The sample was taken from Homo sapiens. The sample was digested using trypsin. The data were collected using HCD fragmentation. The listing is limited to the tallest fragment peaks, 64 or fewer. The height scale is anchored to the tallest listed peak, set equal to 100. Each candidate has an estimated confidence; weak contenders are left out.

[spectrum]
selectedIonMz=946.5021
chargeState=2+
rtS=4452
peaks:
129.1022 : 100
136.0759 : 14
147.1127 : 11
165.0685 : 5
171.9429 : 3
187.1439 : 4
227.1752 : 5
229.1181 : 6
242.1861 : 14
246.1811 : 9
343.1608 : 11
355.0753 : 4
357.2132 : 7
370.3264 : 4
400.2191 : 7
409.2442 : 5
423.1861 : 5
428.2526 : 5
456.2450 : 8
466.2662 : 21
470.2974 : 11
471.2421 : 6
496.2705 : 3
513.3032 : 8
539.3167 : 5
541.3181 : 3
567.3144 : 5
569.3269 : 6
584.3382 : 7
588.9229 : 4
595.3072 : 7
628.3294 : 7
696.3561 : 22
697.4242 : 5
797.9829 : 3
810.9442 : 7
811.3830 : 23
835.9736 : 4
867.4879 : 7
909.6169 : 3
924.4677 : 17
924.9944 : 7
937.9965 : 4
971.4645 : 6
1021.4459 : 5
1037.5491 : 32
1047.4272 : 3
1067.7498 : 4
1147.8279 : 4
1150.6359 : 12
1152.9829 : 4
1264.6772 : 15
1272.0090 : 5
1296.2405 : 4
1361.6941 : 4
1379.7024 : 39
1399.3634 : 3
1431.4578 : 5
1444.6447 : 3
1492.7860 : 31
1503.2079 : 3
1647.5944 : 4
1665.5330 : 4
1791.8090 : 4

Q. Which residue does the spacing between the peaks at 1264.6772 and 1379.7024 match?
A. Difference 115.0252, in line with aspartate (D) (residue mass 115.0269).

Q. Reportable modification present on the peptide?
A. Yes. Present: carbamylation on the N-terminus.

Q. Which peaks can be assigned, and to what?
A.
- y1 +K, 147.1127
- y2 +V, 246.1811
- y3 +Y, 409.2442
- y4 +G, 466.2662
- y5 +E, 595.3072
- y6 +T, 696.3561
- y7 +D, 811.3830
- y8 +L, 924.4677
- y9 +L, 1037.5491
- y10 +L, 1150.6359
- y11 +N, 1264.6772
- y12 +D, 1379.7024
- y13 +L, 1492.7860
- y14++ +K, 810.9442
- y15++ +L, 867.4879
- b3 +(carb)-DLK, 400.2191
- b4 +L, 513.3032
- b5 +D, 628.3294
- b9++, 541.3181
- y1-H2O, 129.1022
- y12-H2O, 1361.6941
- precursor-NH3++, 937.9965
- internal LL, 227.1752
- internal LD, 229.1181
- internal LK, 242.1861
- internal LDN, 343.1608
- internal KLD, 357.2132
- internal LDNL, 456.2450
- internal LKLD, 470.2974
- imm Y, 136.0759

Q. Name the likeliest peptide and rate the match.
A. (carb)-DLKLDNLLLDTEGYVK
Certainty: high, 99%